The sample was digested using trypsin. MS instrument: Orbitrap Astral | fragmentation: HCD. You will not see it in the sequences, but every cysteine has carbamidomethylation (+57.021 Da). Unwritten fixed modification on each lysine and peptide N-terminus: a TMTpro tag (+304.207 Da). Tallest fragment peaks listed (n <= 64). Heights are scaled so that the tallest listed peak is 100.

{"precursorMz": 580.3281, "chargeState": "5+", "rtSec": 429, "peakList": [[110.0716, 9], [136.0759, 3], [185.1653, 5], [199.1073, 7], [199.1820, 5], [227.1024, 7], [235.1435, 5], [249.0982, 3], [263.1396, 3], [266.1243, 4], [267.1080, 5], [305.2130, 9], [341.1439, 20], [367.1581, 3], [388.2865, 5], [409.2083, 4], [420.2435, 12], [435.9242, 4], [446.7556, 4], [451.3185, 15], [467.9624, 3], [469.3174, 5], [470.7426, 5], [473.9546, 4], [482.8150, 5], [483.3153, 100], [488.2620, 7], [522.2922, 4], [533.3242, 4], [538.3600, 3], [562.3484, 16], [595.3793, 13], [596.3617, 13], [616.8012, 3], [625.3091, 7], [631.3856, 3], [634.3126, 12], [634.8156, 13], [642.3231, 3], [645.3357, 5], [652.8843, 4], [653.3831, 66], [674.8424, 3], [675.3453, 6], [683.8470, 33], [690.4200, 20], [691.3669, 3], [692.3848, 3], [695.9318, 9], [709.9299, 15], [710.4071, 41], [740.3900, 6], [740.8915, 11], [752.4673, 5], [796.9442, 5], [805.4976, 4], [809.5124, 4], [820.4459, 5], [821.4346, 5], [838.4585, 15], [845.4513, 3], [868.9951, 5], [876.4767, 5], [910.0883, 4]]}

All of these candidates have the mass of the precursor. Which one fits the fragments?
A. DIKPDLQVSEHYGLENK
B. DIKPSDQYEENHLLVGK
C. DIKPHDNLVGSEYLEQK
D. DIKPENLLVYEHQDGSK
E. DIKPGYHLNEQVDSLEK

Best fit: D

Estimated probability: 99%
Annotation: b3(2+) at 483.3153, b6(2+) at 653.3831, y4 at 710.4071, y9(2+) at 683.8470, PEN internal at 341.1439, b7(2+) at 709.9299, y1 at 451.3185, y5 at 838.4585, y8(2+) M+1 at 634.8156, b5(2+) at 596.3617, y3 at 595.3793, y8(2+) at 634.3126, b1 at 420.2435, intact tag at 305.2130, Imm-H at 110.0716, PE-28 internal at 199.1073, PE internal at 227.1024, y6(2+) at 488.2620, y8-18(2+) at 625.3091, y9-17(2+) at 675.3453, y10(2+) at 740.3900, EH internal at 267.1080, VY-28 internal at 235.1435, y5-17 at 821.4346, y11(2+) at 796.9442, y5-18 at 820.4459, HQ internal at 266.1243, b2 at 533.3242, EH-18 internal at 249.0982, y4-18 at 692.3848, y12-17(2+) at 845.4513, y9-18(2+) at 674.8424, VY internal at 263.1396, Imm-Y at 136.0759, y2 at 538.3600